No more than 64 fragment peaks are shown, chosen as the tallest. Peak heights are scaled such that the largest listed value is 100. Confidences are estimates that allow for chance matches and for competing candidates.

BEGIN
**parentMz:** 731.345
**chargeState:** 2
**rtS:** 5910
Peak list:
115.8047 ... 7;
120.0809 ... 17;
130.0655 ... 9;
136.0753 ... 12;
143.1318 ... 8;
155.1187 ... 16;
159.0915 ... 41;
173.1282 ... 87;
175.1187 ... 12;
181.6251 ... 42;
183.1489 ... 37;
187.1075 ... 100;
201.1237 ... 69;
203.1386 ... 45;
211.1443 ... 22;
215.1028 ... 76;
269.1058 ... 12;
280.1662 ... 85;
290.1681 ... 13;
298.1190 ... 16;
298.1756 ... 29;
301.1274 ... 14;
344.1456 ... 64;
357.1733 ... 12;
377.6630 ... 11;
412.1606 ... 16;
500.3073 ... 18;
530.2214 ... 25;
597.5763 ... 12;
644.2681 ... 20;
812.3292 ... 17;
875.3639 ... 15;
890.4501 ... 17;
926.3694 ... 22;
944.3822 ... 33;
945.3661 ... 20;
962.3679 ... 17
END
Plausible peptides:
#1 DVEWNSGSSPISIA, confident, 99%
Modifications: none | Formula: C63H96N16O24 | Calculated monoisotopic mass: 1460.6783 Da | Bond coverage: 8 of 13 | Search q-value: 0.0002 | Precursor neutral mass: 1460.675 Da | Residues whose order the peaks leave open: D1-V2, S6-S8, P10-I11, I13-A14
Peaks accounted for: 187.11 a2+, 173.13 IS-CO internal, 280.17 SPI-H2O internal, 215.10 b2+, 201.12 IS internal, 344.15 b3+, 203.14 y2+, 159.09 immonium W, 183.15 PI-CO internal, 944.38 b9-H2O+, 298.18 SPI internal, 530.22 b4+, 211.14 PI internal, 644.27 b5+, 945.37 b9-NH3+, 500.31 y5+, 875.36 b8+, 301.13 WN internal, 290.17 y3+

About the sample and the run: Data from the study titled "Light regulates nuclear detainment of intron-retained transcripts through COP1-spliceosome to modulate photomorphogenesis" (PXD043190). Biological source: Arabidopsis thaliana. Conditions of this sample: genotype: DCS1 overexpression (YFP tag); treatment: immunoprecipitation bait DCS1 (YFP tag). Enzyme: trypsin. The measurements used Orbitrap Fusion as the mass spectrometer and HCD for fragmentation.